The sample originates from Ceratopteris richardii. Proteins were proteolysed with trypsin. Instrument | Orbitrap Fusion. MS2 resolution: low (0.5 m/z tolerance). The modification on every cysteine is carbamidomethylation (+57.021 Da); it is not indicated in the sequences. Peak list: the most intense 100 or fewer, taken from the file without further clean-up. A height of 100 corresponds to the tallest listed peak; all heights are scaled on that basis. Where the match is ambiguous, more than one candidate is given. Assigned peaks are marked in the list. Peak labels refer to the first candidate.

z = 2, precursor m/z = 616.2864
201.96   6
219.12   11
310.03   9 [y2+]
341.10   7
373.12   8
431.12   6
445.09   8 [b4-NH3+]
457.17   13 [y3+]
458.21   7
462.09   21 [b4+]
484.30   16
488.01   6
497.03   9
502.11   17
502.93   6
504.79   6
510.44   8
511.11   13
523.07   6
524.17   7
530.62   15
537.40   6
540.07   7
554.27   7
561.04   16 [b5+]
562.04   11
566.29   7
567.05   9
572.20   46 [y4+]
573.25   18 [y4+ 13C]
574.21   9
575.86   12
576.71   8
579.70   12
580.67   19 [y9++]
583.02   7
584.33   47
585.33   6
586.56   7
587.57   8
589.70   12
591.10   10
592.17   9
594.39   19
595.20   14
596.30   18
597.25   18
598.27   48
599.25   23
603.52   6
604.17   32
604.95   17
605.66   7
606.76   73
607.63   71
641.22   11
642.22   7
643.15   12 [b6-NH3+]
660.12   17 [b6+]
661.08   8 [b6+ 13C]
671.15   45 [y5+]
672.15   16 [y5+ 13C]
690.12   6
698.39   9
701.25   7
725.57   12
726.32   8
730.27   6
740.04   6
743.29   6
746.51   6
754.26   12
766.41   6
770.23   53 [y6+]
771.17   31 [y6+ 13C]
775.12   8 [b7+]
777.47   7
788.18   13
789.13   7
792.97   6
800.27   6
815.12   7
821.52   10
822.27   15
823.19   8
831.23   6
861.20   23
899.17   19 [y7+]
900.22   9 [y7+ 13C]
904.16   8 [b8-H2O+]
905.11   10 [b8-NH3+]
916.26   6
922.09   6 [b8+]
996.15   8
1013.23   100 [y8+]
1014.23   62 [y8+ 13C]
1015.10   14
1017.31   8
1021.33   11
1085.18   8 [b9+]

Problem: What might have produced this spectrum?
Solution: AM[+15.9949]NEVVDFYK
Match probability: 99%